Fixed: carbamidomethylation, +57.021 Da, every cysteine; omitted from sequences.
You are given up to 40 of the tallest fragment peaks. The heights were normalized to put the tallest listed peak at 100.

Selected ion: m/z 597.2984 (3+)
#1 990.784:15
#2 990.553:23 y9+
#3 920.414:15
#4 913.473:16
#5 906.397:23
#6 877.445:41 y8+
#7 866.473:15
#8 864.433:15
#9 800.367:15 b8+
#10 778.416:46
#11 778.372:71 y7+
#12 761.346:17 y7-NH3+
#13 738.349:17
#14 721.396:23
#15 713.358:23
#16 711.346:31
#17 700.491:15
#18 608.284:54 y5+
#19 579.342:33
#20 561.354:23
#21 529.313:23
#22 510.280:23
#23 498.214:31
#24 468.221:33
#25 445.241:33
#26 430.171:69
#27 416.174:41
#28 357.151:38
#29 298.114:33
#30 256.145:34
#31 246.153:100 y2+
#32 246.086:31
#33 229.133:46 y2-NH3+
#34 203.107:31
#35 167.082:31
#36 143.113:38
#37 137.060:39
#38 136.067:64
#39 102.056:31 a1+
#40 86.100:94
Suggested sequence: EAPSMNVALVGLGW[+3.9949]DAR
Reliability: about even, 40%
Measured neutral mass: 1788.873 Da

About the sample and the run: organism=Klebsiella pneumoniae. Sample details: extract: phosphopeptide enrichment. Protein digestion was performed with trypsin. Spectrometer: TripleTOF 5600.